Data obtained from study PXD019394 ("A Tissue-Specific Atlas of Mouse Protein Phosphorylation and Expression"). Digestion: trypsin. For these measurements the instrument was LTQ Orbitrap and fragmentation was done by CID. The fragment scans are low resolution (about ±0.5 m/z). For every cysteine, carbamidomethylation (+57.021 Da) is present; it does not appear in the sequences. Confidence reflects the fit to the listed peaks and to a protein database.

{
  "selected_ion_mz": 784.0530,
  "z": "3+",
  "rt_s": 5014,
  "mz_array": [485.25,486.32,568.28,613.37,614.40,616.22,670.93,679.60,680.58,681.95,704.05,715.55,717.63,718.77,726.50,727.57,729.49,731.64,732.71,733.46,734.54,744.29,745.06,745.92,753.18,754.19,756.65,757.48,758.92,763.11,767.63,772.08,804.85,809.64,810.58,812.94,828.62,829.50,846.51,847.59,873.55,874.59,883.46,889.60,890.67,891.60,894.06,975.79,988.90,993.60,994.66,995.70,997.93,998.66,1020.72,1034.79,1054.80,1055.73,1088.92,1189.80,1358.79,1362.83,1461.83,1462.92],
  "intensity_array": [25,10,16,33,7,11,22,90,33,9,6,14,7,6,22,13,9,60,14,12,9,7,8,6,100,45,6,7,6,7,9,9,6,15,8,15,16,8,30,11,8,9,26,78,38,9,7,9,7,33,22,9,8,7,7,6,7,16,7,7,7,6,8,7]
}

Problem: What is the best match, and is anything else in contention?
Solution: ELIDDFIFPASNVYLQYM[Oxidation]R
Match confidence: near certain

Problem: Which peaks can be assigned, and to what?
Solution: y3 485.25, y3 isotope 486.32, b5-H2O 568.28, y4 613.37, y4 isotope 614.40, y11 2+ 679.60, b12 2+ 681.95, y5 726.50, y5 isotope 727.57, b13 2+ 731.64, y12 2+ 753.18, y13 2+ 809.64, b14 2+ 812.94, b7 846.51, b7 isotope 847.59, y6 889.60, y6 isotope 890.67, b8 993.60, b8 isotope 994.66, y16 2+ 997.93, y17 2+ 1054.80, y9 1189.80, b12 1362.83, b13 1461.83, b13 isotope 1462.92

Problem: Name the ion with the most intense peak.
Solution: Peak at m/z 753.18, assigned y12 2+: the last 12 residues (FPASNVYLQYMR), charge 2+.

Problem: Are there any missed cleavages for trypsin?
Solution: Zero missed sites.

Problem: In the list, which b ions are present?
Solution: b7, b8, b12, b13 and b14.